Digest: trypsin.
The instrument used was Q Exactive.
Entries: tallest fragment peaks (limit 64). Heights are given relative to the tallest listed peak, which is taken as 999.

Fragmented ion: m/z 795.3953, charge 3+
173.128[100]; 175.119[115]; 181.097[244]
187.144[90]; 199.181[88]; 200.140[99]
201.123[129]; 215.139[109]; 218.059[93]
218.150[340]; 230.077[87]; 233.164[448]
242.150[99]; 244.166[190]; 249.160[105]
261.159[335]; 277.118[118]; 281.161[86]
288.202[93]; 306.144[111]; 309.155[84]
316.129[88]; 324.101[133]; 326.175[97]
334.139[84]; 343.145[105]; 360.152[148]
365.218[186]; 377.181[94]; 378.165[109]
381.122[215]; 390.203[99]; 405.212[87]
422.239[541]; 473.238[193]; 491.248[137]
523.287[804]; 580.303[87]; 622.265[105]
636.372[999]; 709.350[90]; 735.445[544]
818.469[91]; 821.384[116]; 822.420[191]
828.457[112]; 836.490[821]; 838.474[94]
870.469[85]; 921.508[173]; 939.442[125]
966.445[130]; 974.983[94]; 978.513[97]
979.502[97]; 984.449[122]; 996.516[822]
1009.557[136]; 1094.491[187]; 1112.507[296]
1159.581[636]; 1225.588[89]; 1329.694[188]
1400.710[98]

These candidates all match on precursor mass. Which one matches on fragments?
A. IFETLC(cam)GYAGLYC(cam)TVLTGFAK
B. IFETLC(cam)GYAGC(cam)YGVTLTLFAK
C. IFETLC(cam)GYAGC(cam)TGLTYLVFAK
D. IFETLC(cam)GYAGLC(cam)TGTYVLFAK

Best fit: A
The matched b and y ions number 18 for A, 10 for B, 10 for C and 13 for D.

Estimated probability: 0.99
Annotated peaks: 187.144: int(TL-CO) | 200.140: y2-H2O | 201.123: y2-NH3 | 215.139: int(TL) | 218.059: int(C(cam)G) | 218.150: y2 | 233.164: a2 | 242.150: int(AGL) | 261.159: b2 | 277.118: int(FE) | 306.144: int(TGF) | 324.101: int(YC(cam)) | 365.218: y3 | 377.181: int(TGFA) | 378.165: int(FET) | 381.122: int(C(cam)GY) | 390.203: b3 | 405.212: y4-NH3 | 422.239: y4 | 473.238: b4-H2O | 491.248: b4 | 523.287: y5 | 636.372: y6 | 735.445: y7 | 818.469: y8-H2O | 821.384: b7 | 836.490: y8 | 966.445: b8-H2O | 978.513: y9-H2O | 984.449: b8 | 996.516: y9 | 1094.491: b10-H2O | 1112.507: b10 | 1159.581: y10 | 1225.588: b11 | 1329.694: y12 | 1400.710: y13